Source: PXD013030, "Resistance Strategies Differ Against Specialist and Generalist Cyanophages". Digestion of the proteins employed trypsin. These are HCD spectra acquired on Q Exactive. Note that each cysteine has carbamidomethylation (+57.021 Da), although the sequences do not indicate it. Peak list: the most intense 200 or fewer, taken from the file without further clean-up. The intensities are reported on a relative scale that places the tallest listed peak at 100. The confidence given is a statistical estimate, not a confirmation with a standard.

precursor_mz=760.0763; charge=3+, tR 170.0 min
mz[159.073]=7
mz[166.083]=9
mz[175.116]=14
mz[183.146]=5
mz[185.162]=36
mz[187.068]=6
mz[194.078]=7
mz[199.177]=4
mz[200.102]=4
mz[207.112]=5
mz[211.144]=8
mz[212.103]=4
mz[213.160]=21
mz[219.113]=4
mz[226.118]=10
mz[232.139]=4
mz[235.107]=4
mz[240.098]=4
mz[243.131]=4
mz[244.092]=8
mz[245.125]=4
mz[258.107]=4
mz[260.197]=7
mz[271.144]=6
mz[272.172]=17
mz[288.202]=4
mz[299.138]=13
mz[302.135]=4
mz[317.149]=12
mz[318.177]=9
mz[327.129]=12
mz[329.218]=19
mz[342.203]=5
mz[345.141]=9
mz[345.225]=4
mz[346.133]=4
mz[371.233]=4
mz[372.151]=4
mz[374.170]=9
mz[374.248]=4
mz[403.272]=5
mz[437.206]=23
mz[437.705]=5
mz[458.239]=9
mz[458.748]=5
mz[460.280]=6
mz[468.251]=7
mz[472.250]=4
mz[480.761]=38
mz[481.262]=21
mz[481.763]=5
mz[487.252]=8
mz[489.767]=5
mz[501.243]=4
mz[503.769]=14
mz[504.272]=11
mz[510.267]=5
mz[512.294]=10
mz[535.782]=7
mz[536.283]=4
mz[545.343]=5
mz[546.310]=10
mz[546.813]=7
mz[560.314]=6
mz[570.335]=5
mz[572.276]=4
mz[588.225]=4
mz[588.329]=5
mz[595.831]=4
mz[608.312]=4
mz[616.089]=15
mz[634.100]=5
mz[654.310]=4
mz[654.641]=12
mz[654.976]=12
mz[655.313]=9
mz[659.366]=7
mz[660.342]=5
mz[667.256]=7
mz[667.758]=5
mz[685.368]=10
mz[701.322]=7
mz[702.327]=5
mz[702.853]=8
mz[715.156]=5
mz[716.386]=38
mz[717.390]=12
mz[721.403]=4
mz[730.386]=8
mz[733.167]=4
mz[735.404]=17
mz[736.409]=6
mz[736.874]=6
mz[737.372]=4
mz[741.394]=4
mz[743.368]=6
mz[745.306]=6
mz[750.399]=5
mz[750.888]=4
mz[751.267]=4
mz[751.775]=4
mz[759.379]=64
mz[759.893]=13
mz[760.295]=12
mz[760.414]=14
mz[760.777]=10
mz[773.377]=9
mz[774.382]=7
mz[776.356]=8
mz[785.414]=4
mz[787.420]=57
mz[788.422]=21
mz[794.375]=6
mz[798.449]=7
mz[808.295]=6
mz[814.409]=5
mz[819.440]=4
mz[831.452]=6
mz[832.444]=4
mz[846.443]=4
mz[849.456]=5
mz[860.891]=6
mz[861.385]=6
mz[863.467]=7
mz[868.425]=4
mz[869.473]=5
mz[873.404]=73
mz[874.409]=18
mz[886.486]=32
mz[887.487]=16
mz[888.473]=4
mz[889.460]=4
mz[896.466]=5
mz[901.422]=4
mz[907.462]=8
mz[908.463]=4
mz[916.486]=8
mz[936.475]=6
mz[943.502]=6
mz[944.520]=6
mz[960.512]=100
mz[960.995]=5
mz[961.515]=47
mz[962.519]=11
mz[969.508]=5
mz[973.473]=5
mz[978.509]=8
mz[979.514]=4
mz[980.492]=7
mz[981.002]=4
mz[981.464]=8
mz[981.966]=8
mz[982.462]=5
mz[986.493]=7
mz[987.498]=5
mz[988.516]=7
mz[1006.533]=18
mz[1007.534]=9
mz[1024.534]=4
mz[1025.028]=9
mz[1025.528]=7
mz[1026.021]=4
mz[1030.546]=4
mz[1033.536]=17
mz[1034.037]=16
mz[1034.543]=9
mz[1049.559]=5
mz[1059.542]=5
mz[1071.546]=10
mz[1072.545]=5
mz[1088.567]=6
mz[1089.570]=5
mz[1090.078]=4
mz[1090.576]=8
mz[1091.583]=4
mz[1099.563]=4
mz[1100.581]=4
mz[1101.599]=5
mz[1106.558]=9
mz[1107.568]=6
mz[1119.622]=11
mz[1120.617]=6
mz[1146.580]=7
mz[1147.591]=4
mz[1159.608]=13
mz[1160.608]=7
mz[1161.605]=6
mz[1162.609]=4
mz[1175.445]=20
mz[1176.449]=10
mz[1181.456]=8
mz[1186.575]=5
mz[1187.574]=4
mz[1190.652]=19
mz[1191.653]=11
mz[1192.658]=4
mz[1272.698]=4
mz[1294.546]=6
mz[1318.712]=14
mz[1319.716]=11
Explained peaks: 185.162 a2, 213.160 b2, 260.197 y2, 342.203 b3, 371.233 y3-H2O, 460.280 y4, 468.251 b8^2, 472.250 y8-NH3^2, 480.761 y8^2, 481.262 y8^2 isotope, 481.763 y8^2 2nd isotope, 501.243 internal QPQF, 503.769 b9^2, 504.272 b9^2 isotope, 535.782 y9-H2O^2, 536.283 y9-H2O^2 isotope, 560.314 b10^2, 588.329 y5, 595.831 b11^2, 701.322 internal PQFQAE, 702.327 internal PQFQAE isotope, 735.404 y6, 736.409 y6 isotope, 832.444 y15-NH3^2, 846.443 y7-NH3, 863.467 y7, 896.466 y16-NH3^2, 960.512 y8, 961.515 y8 isotope, 962.519 y8 2nd isotope, 988.516 b9-H2O, 1006.533 b9, 1007.534 b9 isotope, 1024.534 y18-H2O^2, 1025.028 y18-NH3^2, 1025.528 y18-NH3^2 isotope, 1026.021 y18-NH3^2 2nd isotope, 1033.536 y18^2, 1034.037 y18^2 isotope, 1034.543 y18^2 2nd isotope, 1071.546 y9-NH3, 1072.545 y9-NH3 isotope, 1088.567 y9, 1089.570 y9 isotope, 1101.599 b10-H2O, 1119.622 b10, 1120.617 b10 isotope, 1159.608 y10, 1160.608 y10 isotope, 1161.605 y10 2nd isotope, 1162.609 y10 3rd isotope, 1190.652 b11, 1191.653 b11 isotope, 1192.658 b11 2nd isotope, 1272.698 y11, 1318.712 b12, 1319.716 b12 isotope
Call: VLEQQLSHALAQPQFQAELK
ID confidence: 99%
Could also be: none in contention
Precursor mass error: -2.0 ppm; Intensity explained: 35%; Bond coverage: 12 of 19; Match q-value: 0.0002; Neutral mass: 2277.207 Da